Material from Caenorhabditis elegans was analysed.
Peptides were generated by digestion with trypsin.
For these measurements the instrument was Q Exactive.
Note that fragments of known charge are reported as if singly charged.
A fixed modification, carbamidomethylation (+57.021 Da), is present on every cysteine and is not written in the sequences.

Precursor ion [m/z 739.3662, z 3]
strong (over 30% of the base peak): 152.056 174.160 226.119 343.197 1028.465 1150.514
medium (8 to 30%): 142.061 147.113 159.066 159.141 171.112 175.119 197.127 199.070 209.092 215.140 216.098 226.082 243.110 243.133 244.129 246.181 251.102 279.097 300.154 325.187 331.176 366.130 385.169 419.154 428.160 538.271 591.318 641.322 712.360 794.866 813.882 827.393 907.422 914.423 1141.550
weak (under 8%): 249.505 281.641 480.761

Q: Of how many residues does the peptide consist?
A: Residue count: 19.

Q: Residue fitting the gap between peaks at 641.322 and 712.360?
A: They sit 71.038 apart, and that matches alanine (A) (residue mass 71.037).

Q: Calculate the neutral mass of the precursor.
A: 2215.077 Da, found by subtracting 1.00728 from the m/z and multiplying the difference by 3.

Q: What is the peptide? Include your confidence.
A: DKVTFLENQLNSDAHEEVK (high)

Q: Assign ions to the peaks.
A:
- y1, 147.113
- internal-LE-28, 215.140
- b2-18, 226.119
- internal-NQ, 243.110
- internal-LE, 243.133
- b2, 244.129
- y2, 246.181
- b3-18, 325.187
- b3, 343.197
- b9^2, 538.271
- b5, 591.318
- y5, 641.322
- y6, 712.360
- y7, 827.393
- y8, 914.423
- y9, 1028.465
- y10, 1141.550

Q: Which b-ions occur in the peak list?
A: b2, b3, b5 and b9.